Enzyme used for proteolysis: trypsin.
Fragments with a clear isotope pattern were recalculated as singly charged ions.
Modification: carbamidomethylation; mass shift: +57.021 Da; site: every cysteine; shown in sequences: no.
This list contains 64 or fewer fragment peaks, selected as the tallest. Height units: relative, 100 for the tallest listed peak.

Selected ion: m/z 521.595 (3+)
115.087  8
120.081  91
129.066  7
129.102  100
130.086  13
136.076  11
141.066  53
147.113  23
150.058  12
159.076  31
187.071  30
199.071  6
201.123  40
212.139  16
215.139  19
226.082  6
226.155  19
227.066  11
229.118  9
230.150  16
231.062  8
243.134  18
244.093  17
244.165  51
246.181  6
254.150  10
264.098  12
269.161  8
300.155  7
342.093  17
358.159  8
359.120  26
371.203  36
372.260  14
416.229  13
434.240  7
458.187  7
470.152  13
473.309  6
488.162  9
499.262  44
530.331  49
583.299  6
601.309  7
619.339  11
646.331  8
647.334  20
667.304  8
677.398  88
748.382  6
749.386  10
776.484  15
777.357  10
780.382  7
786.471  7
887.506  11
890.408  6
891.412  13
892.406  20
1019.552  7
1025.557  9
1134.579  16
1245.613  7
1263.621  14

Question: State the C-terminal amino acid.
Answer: That is lysine (K).

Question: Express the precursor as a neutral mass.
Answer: It is 1561.763 Da, since (m/z − 1.00728) × 3 gives that value.

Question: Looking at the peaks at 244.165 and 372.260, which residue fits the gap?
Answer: The match is lysine (K): gap 128.095, residue mass 128.095.

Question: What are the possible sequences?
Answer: ADIEDDQVFGTKPK
Chance of being right: 99%
Close rivals: none

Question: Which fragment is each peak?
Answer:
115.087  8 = unknown
120.081  91 = imm F
129.066  7 = unknown
129.102  100 = y(1)-H2O+
130.086  13 = y(1)-NH3+
136.076  11 = unknown
141.066  53 = unknown
147.113  23 = y(1)+
150.058  12 = unknown
159.076  31 = a(2)+
187.071  30 = b(2)+
199.071  6 = unknown
201.123  40 = unknown
212.139  16 = unknown
215.139  19 = unknown
226.082  6 = unknown
226.155  19 = y(2)-H2O+
227.066  11 = unknown
229.118  9 = unknown
230.150  16 = unknown
231.062  8 = unknown
243.134  18 = unknown
244.093  17 = unknown
244.165  51 = y(2)+
246.181  6 = unknown
254.150  10 = unknown
264.098  12 = unknown
269.161  8 = unknown
300.155  7 = b(3)+
342.093  17 = unknown
358.159  8 = internal DIE
359.120  26 = internal DDQ
371.203  36 = unknown
372.260  14 = y(3)+
416.229  13 = unknown
434.240  7 = internal FGTK
458.187  7 = internal DDQV
470.152  13 = unknown
473.309  6 = y(4)+
488.162  9 = internal EDDQ
499.262  44 = unknown
530.331  49 = y(5)+
583.299  6 = unknown
601.309  7 = unknown
619.339  11 = unknown
646.331  8 = unknown
647.334  20 = unknown
667.304  8 = unknown
677.398  88 = y(6)+
748.382  6 = unknown
749.386  10 = unknown
776.484  15 = unknown
777.357  10 = unknown
780.382  7 = unknown
786.471  7 = unknown
887.506  11 = y(8)-NH3+
890.408  6 = unknown
891.412  13 = unknown
892.406  20 = unknown
1019.552  7 = y(9)+
1025.557  9 = unknown
1134.579  16 = y(10)+
1245.613  7 = y(11)-H2O+
1263.621  14 = y(11)+

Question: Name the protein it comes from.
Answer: SFRICE_002854 (SFRICE_002854, A0A2H1WYE1, Spodoptera frugiperda), residues 27 to 40 (shared; other genes: 1).

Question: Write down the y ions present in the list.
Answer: y1, y2, y3, y4, y5, y6, y9, y10 and y11.

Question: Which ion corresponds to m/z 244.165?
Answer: The signal at m/z 244.165 is annotated y(2)+: the last 2 residues (PK), charge 1+.

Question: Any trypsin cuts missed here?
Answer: Count: 0.